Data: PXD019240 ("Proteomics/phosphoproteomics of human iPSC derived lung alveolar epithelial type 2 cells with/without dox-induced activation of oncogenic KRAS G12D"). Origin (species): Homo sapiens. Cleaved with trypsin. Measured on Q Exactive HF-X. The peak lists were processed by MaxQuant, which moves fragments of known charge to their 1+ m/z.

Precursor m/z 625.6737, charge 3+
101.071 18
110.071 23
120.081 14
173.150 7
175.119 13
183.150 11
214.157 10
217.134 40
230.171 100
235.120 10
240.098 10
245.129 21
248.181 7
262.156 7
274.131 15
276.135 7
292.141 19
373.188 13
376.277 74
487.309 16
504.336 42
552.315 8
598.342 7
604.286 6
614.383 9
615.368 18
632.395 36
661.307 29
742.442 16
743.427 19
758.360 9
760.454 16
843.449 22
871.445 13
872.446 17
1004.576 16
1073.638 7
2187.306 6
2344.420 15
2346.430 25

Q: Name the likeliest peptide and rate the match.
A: GPHPSQGPIPFQQQK[+229.1629]
Assignment confidence: 99%

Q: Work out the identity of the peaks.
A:
230.171  whole tag
376.277  y1
504.336  y2
217.134  int PF-CO
632.395  y3
661.307  b7
110.071  imm H
843.449  a9
245.129  int PF
292.141  b3
743.427  y4-NH3
101.071  imm Q
615.368  y3-NH3
760.454  y4
1004.576  y6
487.309  y2-NH3
742.442  y4-H2O
274.131  b3-H2O
120.081  imm F
373.188  int PFQ
871.445  b9
235.120  int PH
614.383  y3-H2O
758.360  b8
276.135  int FQ
604.286  b6

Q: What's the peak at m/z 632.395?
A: m/z 632.395, ion y3, the last 3 residues (QQK), charge 1+.

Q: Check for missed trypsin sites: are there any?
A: No missed sites.